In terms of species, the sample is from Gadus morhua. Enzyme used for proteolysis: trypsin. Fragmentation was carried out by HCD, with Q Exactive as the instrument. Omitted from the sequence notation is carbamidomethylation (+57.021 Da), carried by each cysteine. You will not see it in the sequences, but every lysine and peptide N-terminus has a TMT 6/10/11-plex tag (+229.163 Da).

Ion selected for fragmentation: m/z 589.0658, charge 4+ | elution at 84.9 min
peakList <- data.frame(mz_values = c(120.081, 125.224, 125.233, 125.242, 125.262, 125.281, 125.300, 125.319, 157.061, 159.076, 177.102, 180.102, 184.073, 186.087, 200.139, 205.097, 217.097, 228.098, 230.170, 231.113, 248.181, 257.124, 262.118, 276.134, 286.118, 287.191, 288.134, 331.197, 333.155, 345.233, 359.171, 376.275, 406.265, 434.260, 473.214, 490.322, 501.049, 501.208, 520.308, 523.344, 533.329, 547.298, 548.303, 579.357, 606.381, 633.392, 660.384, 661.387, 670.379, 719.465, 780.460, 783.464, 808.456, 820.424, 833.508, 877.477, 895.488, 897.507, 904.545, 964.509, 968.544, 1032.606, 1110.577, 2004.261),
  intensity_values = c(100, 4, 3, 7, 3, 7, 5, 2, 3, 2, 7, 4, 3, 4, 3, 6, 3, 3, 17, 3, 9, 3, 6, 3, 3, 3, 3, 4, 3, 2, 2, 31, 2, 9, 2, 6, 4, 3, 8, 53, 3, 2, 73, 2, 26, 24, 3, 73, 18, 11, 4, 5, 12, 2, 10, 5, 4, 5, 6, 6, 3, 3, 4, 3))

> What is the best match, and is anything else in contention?
GFNLFSSAGFGAANLM(+15.99)FK
ID confidence: very strong, 99%
Not ruled out: none in contention

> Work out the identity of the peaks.
F immonium (120.08), b4+ (661.39), b3+ (548.30), y2+ (523.34), y1+ (376.28), y3-CH4SO+ (606.38), a4+ (633.39), y3+ (670.38), tag ion (230.17), b5+ (808.46), y4-CH4SO+ (719.47), y5-CH4SO+ (833.51), b2+ (434.26), a3+ (520.31), int. GF-CO (177.10), int. GF (205.10), int. FN (262.12), y6-CH4SO+ (904.55), b7-H2O+ (964.51), y4+ (783.46), y5+ (897.51), b6-H2O+ (877.48), a5+ (780.46), b6+ (895.49), int. AN (186.09), b9+ (1110.58), y8-CH4SO+ (1032.61), int. AGF (276.13), y6+ (968.54), int. AAN (257.12), int. AGFG (333.16), b1+ (287.19), a2+ (406.27), int. SA (159.08)